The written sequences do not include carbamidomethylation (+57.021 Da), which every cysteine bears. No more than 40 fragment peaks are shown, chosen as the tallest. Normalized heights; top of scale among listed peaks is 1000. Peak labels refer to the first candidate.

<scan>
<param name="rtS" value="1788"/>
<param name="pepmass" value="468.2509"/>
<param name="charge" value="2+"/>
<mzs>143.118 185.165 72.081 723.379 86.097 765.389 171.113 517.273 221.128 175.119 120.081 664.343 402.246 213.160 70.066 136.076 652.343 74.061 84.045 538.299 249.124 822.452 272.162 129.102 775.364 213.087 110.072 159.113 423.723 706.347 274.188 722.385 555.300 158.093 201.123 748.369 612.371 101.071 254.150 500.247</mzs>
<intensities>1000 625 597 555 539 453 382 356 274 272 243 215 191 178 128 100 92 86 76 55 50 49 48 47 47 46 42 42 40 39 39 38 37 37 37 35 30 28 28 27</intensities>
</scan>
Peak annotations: 175.119 (y1), 274.188 (y2), 402.246 (y3), 517.273 (y4), 664.343 (y5), 765.389 (y6), 171.113 (b2), 272.162 (b3), 158.093 (y1-NH3), 500.247 (y4-NH3), 748.369 (y6-NH3), 423.723 (y7-H2O 2+), 254.150 (b3-H2O), 143.118 (a2), 201.123 (VT internal), 221.128 (TF-CO internal), 249.124 (TF internal), 72.081 (imm V), 74.061 (imm T), 84.045 (imm Q-NH3), 101.071 (imm Q), 120.081 (imm F)
Candidate sequences: {"AVTFDQVR": "99%"}
Mass error: +0.0 ppm; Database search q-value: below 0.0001; Source protein: Methionine synthase (metH, Q0RU92); Position in protein: 132-139; Taxon: Frankia alni; Observed mass: 934.487 Da

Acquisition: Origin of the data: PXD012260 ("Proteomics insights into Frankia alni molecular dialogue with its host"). The origin of the sample is Frankia alni ACN14a. Sample conditions: strain: ACN14a. Digest: trypsin. The mass spectrometer was Q Exactive.